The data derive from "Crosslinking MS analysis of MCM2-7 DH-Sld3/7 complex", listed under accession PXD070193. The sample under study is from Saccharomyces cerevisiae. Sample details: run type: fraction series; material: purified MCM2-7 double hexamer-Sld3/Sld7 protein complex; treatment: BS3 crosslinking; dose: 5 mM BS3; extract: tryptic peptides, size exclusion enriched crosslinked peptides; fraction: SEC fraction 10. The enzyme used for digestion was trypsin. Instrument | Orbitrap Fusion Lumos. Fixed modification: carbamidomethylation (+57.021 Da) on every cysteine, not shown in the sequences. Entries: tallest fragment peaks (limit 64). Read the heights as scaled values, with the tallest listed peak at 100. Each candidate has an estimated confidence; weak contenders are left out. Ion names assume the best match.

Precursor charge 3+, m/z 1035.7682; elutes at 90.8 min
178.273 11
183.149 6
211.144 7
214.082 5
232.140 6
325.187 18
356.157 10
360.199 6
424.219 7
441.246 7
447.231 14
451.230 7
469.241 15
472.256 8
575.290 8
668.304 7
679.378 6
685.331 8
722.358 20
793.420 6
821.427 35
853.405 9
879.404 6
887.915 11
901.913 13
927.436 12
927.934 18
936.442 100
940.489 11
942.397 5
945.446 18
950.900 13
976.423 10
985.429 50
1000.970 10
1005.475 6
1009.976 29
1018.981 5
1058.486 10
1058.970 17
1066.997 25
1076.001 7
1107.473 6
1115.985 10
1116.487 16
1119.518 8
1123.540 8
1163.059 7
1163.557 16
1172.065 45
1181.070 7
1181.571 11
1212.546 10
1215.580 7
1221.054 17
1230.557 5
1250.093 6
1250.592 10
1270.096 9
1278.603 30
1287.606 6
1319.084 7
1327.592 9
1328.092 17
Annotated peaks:
- y2, 232.140
- y3, 360.199
- y4, 447.231
- y5, 575.290
- y6, 722.358
- y7, 821.427
- y9-H3PO4, 1005.475
- y10-H3PO4, 1119.518
- y15-H3PO4++, 853.405
- y17-H3PO4++, 985.429
- y18-H3PO4++, 1058.970
- y19-H3PO4++, 1115.985
- y21-H3PO4++, 1221.054
- b6-H3PO4, 469.241
- b8-H3PO4, 679.378
- b9-H3PO4, 793.420
- b10-H3PO4, 940.489
- internal-PLN, 325.187
- internal-PLNF, 472.256
- y19-H3PO4++ M+1, 1116.487
Ranked matches:
#1 AAIGSS[+79.9663]PLNFPS[+79.9663]SSQRQNS[+79.9663]DVFQSQGR | low, 60%
#2 AAIGS[+79.9663]SPLNFPS[+79.9663]SSQRQNS[+79.9663]DVFQSQGR | very low, 15%
#3 AAIGSS[+79.9663]PLNFPSSS[+79.9663]QRQNS[+79.9663]DVFQSQGR | very low, 5%
Protein's organism: Saccharomyces cerevisiae